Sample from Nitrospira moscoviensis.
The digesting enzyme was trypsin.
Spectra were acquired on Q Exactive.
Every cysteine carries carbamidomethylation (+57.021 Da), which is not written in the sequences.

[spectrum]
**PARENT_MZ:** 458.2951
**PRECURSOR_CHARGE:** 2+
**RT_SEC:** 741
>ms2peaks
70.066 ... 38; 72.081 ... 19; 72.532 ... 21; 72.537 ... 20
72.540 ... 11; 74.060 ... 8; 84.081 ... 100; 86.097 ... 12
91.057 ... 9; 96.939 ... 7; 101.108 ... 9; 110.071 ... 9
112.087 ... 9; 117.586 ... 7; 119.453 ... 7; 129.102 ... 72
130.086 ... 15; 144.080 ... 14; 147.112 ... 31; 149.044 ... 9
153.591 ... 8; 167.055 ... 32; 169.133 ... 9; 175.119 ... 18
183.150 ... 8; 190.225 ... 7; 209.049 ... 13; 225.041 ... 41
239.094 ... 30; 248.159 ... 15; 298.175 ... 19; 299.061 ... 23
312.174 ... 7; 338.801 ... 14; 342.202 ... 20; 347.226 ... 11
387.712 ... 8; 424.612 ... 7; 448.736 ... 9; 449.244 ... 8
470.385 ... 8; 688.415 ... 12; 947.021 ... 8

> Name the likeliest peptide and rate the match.
#1 KVIEVVTK: firm, 99%

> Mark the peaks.
Imm-V = 72.081, Imm-T = 74.060, Imm-K-NH3 = 84.081, Imm-L/I = 86.097, a1+ = 101.108, y1-H2O+ = 129.102, y1-NH3+ = 130.086, y1+ = 147.112, y2+ = 248.159, y3+ = 347.226, y6+ = 688.415